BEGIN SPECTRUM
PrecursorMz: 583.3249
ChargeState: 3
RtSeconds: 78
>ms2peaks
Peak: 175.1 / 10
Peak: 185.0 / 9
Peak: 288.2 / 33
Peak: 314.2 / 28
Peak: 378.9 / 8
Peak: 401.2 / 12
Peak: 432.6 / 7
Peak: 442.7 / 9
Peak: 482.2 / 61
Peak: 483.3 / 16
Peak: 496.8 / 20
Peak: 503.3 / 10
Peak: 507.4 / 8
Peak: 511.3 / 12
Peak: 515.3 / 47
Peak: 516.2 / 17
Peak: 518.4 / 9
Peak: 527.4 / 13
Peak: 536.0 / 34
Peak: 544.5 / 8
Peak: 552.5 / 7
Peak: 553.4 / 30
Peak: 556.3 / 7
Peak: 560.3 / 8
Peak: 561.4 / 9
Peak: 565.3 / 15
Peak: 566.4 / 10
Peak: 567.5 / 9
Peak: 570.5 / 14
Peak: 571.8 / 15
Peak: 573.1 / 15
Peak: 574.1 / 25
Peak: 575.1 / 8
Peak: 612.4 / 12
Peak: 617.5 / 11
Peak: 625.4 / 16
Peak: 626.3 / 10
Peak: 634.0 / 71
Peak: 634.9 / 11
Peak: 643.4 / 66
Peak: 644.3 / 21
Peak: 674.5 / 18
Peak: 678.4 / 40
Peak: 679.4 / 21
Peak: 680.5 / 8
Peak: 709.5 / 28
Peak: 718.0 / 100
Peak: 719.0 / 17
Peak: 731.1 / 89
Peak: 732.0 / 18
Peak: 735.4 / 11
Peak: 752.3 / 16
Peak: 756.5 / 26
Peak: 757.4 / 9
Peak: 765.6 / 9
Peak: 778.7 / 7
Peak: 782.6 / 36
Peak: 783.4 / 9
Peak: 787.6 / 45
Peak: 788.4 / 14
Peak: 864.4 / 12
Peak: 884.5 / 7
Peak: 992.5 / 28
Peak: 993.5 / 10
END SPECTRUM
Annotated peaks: 175.1 = y1 +R; 288.2 = y2 +L; 401.2 = y3 +I; 515.3 = y4 +N; 643.4 = y5 +Q; 756.5 = y6 +L; 378.9 = y6^2; 884.5 = y7 +Q; 507.4 = y8^2 +E; 536.0 = y9^2 +G; 634.0 = y11^2 +PV; 718.0 = y13^2 +PA; 782.6 = y14^2 +E; 185.0 = b2 +LA; 314.2 = b3 +E; 482.2 = b5 +PA; 678.4 = b7 +PV; 735.4 = b8 +G; 864.4 = b9 +E; 432.6 = b9^2; 992.5 = b10 +Q; 496.8 = b10^2; 553.4 = b11^2 +L; 617.5 = b12^2 +Q; 674.5 = b13^2 +N; 731.1 = b14^2 +I; 787.6 = b15^2 +L; 544.5 = b11-H2O^2; 778.7 = b15-H2O^2; 483.3 = b5 iso1; 516.2 = y4 iso1; 644.3 = y5 iso1; 679.4 = b7 iso1; 757.4 = y6 iso1; 993.5 = b10 iso1
Likeliest peptide: LAEPAPVGEQLQNILR - 0.99
Calculated mass: 1746.9628 Da; Matched intensity: 73%; Bond coverage: 12 of 15; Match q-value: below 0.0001; Measured neutral mass: 1746.953 Da; Residues the ladder does not order: L1-A2, P4-A5, P6-V7

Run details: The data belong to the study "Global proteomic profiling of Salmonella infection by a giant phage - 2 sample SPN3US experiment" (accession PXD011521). Digestion protease: trypsin. Instrument of acquisition: LTQ Orbitrap Velos. Fragment tolerance: 0.5 m/z.